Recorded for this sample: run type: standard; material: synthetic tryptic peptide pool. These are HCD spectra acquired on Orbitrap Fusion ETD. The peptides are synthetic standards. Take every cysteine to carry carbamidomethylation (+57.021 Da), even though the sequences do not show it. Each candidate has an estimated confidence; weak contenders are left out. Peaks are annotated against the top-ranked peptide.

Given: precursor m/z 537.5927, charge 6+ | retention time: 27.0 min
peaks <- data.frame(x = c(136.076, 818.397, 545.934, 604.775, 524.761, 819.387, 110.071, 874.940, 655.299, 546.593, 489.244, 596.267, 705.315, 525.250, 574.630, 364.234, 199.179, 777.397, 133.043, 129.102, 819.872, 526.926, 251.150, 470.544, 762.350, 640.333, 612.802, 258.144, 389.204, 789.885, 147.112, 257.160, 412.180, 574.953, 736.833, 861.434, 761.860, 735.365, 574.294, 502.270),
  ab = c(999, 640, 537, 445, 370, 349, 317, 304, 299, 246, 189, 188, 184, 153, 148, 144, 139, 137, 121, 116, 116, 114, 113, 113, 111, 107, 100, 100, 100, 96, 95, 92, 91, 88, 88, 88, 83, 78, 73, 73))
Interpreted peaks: y1 147.112, y5 640.333, y6 777.397, y6²⁺ 389.204, y8²⁺ 489.244, y9²⁺ 524.761, y10²⁺ 604.775, y11²⁺ 655.299, y12²⁺ 736.833, b3 364.234, b14²⁺ 789.885, b14³⁺ 526.926, b15²⁺ 818.397, b15³⁺ 545.934, b16²⁺ 874.940, y1-H2O 129.102, y2-H2O 257.160, y2-NH3 258.144, y10-NH3²⁺ 596.267, a2 199.179, internal LH 251.150, internal PEQG 412.180, immonium H 110.071, immonium C(cam) 133.043, immonium Y 136.076
Proposed sequence: ILHLAEHDGTHPEQGLYTCAAEHDLHQK
Match confidence: 90%
Modified residues: only the fixed ones
Molecular formula: C139H210N42O45S
Monoisotopic mass: 3219.5156 Da
Share of listed intensity explained: 75%
Backbone bonds with an ion: 11 of 27
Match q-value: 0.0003
Order taken from the database: I1-H3, L4-Q14, A21-E22, D24-Q27